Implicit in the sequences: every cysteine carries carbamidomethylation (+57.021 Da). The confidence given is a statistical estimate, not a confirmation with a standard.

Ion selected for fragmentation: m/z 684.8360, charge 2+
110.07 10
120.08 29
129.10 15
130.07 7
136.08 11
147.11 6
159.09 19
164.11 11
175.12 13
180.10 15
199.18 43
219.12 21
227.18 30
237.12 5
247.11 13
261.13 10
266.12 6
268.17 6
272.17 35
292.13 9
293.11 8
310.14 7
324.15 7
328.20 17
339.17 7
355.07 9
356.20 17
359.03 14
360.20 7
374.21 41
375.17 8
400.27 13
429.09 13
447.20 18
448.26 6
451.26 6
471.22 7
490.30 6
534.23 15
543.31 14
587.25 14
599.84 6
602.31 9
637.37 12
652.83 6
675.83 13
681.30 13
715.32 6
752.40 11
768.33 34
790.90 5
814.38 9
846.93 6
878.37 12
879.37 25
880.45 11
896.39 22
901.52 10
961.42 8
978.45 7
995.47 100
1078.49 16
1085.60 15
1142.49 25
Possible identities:
1. ILM[Oxidation]VQSFSHQY (0.99)
Modifications: oxidation on M3
Chemical formula: C62H93N15O18S
Theoretical neutral mass: 1367.6544 Da
Share of listed intensity explained: 49%
Bond coverage: 8 of 10
Protein match: Calpain-13 (CAPN13, Q6MZZ7)
Protein positions: 112-122
Taxon: Homo sapiens
Order not fixed by the main ion series: Q10-Y11
Peak assignments:
310.14	y2+
447.20	y3+
534.23	y4+
681.30	y5+
768.33	y6+
896.39	y7+
1142.49	y9+
227.18	b2+
374.21	b3+
292.13	y2-H2O+
293.11	y2-NH3+
878.37	y7-H2O+
879.37	y7-NH3+
1078.49	y9-CH4SO+
356.20	b3-H2O+
199.18	a2+
652.83	precursor-CH4SO++
675.83	precursor-H2O++
219.12	internal M[Oxidation]V-CO
247.11	internal M[Oxidation]V
261.13	internal LM[Oxidation]
266.12	internal HQ
360.20	internal LM[Oxidation]V
375.17	internal M[Oxidation]VQ
110.07	H immonium
120.08	F immonium
136.08	Y immonium

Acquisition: Species of origin: Homo sapiens. Fragmentation used: HCD.